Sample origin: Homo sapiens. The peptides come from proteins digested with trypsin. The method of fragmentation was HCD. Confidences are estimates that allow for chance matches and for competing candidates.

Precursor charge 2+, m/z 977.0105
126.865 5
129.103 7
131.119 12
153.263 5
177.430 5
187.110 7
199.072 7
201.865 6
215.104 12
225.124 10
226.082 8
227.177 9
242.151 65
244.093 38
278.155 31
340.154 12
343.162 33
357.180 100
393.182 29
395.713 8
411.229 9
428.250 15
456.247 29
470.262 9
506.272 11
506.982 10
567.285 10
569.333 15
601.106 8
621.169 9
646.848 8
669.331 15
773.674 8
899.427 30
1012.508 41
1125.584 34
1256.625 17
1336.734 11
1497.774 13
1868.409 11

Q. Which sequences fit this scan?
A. IQDVLQMLLTEYLDMK
How sure: 0.99

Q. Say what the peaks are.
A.
* 129.103 = y1-18
* 187.110 = DV-28 internal
* 215.104 = DV internal
* 225.124 = b2-17
* 227.177 = LL internal
* 242.151 = b2
* 244.093 = QD internal
* 278.155 = y2
* 340.154 = b3-17
* 343.162 = QDV internal
* 357.180 = b3
* 393.182 = y3
* 428.250 = a4
* 456.247 = b4
* 506.272 = y4
* 569.333 = b5
* 669.331 = y5
* 899.427 = y7
* 1012.508 = y8
* 1125.584 = y9
* 1256.625 = y10
* 1497.774 = y12

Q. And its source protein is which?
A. Exocyst complex component 4 (EXOC4, Q96A65), residues 389 to 404.

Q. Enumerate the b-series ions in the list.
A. b2, b3, b4 and b5.

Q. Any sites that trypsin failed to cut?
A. No missed sites.